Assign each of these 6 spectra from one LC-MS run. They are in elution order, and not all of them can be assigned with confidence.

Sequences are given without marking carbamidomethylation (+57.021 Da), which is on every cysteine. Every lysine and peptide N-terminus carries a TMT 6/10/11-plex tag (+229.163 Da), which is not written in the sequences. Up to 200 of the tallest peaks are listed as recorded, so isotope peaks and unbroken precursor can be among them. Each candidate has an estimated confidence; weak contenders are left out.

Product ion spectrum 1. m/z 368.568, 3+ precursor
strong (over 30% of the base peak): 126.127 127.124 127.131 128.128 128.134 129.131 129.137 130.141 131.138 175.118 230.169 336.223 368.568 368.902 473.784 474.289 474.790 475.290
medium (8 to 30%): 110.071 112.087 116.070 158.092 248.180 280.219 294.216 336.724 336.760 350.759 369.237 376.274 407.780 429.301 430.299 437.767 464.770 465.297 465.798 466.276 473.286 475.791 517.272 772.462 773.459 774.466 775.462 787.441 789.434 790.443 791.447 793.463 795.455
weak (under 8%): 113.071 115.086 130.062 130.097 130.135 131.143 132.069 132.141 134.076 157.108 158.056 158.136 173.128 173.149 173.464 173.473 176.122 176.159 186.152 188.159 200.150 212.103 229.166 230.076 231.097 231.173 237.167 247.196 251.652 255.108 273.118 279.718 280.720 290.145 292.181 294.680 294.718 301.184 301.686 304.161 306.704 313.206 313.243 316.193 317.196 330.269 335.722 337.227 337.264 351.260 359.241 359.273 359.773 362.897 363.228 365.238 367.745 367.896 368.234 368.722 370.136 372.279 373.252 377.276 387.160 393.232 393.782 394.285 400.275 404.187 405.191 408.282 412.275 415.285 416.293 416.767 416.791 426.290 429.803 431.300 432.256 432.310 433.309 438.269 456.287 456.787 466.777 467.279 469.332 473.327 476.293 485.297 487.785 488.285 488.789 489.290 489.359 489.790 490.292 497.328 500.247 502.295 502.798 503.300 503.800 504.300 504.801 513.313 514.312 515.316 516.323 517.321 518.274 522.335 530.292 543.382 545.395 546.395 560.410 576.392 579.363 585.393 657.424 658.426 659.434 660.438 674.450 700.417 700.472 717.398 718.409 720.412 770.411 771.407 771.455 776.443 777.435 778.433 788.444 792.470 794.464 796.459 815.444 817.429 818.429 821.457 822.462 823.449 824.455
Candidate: unknown
Neutral mass: 1102.682 Da

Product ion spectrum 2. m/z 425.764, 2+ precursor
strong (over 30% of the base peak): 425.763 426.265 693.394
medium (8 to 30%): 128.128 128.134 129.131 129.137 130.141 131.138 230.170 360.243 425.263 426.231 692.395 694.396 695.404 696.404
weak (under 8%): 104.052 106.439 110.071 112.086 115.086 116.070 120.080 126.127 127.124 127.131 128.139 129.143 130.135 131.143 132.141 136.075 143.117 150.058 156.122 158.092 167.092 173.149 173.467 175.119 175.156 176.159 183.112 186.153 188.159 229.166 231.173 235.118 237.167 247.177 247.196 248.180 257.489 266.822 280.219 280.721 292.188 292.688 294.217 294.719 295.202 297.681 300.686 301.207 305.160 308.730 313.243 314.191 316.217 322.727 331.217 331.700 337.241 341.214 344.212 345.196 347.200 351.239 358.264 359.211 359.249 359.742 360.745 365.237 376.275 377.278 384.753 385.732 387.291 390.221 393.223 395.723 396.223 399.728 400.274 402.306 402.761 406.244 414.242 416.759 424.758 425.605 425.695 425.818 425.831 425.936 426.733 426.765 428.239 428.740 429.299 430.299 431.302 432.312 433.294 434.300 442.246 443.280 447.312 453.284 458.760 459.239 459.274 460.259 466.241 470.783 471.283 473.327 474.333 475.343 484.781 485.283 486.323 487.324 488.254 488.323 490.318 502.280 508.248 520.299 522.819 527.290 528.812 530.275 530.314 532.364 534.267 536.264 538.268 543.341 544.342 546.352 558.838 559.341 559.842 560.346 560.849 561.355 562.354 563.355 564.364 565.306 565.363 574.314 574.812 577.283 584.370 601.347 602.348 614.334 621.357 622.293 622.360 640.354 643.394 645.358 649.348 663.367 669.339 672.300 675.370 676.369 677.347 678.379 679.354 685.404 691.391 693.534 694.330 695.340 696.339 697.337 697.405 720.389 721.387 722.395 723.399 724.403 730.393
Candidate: no peptide assigned
Neutral mass: 849.513 Da

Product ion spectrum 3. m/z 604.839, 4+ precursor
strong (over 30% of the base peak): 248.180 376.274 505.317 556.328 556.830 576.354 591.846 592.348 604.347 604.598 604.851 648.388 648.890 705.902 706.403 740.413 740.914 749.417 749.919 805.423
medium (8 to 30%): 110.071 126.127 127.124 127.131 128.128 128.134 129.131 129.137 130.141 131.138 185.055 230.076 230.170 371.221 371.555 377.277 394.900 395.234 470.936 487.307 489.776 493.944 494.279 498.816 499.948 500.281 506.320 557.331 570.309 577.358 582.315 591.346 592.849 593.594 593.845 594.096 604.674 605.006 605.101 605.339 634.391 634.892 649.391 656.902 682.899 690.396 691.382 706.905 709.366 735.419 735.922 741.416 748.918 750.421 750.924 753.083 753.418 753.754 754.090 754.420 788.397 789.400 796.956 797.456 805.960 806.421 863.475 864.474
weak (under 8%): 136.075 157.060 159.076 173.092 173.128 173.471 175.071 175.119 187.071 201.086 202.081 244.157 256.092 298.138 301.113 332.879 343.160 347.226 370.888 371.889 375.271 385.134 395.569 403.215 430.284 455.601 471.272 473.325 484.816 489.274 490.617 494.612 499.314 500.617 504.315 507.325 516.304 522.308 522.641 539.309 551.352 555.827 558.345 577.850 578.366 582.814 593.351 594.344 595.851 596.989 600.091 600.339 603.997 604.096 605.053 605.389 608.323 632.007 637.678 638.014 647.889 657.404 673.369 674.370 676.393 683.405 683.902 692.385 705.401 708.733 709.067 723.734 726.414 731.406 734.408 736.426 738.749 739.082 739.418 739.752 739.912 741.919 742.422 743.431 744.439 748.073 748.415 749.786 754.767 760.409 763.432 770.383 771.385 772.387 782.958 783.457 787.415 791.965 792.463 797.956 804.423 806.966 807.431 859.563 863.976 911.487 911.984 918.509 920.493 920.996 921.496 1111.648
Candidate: no peptide assigned
Neutral mass: 2415.327 Da

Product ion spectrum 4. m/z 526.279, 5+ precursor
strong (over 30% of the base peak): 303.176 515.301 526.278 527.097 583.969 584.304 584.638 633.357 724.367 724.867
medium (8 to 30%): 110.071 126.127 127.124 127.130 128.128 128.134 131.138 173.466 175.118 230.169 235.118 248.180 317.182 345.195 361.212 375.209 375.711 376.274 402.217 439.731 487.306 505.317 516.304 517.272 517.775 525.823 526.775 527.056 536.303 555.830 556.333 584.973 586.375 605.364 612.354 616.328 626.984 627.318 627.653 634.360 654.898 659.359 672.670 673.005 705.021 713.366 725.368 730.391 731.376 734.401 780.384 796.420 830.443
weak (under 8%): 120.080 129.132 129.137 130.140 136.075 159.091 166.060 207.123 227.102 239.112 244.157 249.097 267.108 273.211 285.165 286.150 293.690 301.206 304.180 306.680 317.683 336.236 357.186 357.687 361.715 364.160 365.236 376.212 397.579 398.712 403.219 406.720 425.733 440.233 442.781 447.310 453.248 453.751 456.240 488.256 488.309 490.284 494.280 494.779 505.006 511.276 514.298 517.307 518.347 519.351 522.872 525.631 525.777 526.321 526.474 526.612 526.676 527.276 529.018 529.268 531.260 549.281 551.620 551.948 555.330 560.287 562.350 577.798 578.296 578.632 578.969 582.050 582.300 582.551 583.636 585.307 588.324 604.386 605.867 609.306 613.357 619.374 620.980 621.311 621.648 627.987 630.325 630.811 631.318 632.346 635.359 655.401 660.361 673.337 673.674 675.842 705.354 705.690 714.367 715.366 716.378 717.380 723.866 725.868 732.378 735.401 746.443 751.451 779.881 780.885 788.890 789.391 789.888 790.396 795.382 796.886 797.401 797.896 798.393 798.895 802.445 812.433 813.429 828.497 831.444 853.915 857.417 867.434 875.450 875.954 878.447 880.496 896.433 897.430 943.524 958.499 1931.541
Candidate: unknown
Neutral mass: 2626.359 Da

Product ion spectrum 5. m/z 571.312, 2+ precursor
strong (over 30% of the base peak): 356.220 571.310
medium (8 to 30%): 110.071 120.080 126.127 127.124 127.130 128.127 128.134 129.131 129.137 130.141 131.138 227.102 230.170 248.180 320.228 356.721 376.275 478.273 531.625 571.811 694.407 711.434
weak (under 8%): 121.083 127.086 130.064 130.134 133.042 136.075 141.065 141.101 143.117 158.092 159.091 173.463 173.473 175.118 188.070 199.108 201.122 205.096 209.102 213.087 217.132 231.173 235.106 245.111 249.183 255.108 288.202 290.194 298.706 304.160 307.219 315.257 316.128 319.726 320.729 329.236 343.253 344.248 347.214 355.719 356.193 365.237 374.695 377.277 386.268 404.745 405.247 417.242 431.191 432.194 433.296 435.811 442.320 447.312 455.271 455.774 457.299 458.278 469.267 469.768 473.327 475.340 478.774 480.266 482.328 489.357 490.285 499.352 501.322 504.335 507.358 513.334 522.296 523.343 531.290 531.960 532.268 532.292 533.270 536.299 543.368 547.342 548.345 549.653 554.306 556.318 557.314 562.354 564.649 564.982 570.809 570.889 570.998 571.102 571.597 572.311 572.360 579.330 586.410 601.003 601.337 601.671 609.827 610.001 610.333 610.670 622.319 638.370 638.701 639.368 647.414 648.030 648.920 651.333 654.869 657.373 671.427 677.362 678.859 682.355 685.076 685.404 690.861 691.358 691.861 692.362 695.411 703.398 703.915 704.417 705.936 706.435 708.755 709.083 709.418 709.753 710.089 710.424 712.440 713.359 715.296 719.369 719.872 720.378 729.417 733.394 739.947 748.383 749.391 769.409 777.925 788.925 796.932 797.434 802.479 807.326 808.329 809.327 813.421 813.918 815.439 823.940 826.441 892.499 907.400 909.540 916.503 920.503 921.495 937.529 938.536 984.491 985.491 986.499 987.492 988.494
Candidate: no confident match
Neutral mass: 1140.609 Da

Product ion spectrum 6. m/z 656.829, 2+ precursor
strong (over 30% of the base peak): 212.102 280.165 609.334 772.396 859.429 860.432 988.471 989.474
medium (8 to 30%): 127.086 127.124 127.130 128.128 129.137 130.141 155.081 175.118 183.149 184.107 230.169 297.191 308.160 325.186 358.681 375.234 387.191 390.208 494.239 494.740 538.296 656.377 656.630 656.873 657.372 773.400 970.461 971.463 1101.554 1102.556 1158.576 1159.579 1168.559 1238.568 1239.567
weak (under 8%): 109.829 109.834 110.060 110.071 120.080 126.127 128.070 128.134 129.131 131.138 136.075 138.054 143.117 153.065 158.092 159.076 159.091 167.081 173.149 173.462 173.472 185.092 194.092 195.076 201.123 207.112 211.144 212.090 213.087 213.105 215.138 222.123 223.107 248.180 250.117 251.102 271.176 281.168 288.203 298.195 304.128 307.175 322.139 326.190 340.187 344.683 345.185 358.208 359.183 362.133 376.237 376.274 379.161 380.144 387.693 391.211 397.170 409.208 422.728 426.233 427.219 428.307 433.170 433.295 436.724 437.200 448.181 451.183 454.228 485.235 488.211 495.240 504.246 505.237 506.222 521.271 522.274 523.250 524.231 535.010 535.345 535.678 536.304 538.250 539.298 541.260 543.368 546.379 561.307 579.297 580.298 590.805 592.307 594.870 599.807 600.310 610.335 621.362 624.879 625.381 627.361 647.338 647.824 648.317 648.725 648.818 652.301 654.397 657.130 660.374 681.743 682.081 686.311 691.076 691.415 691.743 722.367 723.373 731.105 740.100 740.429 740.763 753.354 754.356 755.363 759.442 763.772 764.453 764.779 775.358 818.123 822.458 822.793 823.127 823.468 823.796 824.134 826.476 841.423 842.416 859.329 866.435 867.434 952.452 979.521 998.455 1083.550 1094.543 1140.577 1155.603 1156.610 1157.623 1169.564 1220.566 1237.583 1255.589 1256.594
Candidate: no peptide assigned
Neutral mass: 1311.643 Da

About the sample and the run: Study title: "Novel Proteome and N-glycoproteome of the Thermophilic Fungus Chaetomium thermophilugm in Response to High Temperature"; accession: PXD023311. Species: Thermochaetoides thermophila. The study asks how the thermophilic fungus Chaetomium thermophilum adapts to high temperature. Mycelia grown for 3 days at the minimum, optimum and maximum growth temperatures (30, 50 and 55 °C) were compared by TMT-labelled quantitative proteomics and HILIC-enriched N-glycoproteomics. The proteins had been digested by trypsin. MS/MS on Q Exactive Plus, fragmentation by HCD.